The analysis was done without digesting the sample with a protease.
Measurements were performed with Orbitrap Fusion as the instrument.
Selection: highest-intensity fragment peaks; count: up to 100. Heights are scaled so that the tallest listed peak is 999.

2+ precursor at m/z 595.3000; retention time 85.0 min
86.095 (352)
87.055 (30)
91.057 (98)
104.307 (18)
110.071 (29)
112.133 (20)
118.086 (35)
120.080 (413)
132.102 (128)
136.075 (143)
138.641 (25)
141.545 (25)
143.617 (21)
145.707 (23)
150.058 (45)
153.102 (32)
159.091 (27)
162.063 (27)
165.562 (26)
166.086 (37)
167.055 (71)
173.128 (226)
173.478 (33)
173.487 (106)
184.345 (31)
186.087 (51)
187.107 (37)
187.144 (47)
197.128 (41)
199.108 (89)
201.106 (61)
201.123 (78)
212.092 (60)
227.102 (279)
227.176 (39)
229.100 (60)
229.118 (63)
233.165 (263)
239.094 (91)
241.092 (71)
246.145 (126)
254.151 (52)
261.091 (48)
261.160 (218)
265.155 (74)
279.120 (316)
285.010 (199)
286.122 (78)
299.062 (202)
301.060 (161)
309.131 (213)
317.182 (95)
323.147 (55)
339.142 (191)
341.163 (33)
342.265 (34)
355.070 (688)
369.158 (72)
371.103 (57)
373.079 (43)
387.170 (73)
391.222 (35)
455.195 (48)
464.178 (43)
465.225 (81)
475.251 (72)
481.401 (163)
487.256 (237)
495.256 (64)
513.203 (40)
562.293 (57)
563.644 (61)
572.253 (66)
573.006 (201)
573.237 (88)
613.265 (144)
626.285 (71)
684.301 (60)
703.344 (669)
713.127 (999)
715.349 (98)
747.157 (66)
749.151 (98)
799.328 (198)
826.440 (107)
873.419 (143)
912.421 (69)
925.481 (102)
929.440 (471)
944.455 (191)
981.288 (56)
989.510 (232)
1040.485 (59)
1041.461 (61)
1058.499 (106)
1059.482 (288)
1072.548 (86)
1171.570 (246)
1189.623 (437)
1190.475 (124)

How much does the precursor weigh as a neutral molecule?
Computed: 1188.585 Da. Method: (m/z − 1.00728) × 2.

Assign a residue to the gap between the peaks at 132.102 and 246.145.
Delta = 114.043; match: asparagine (N) (residue mass 114.043).

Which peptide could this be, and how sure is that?
FLPEPMGTANI (prob. 99%)

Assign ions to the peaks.
86.10 (immonium L/I); 87.06 (immonium N); 120.08 (immonium F); 132.10 (y1); 229.12 (y2-17); 233.17 (a2); 246.15 (y2); 261.16 (b2); 286.12 (int PMG); 317.18 (y3); 387.17 (int PMGT); 455.20 (int PEPM); 475.25 (y5); 487.26 (b4); 572.25 (int PMGTAN); 613.27 (int PEPMGT); 703.34 (y7); 715.35 (b6); 873.42 (b8); 912.42 (y9-17); 929.44 (y9); 944.46 (b9); 1040.49 (b10-18); 1058.50 (b10)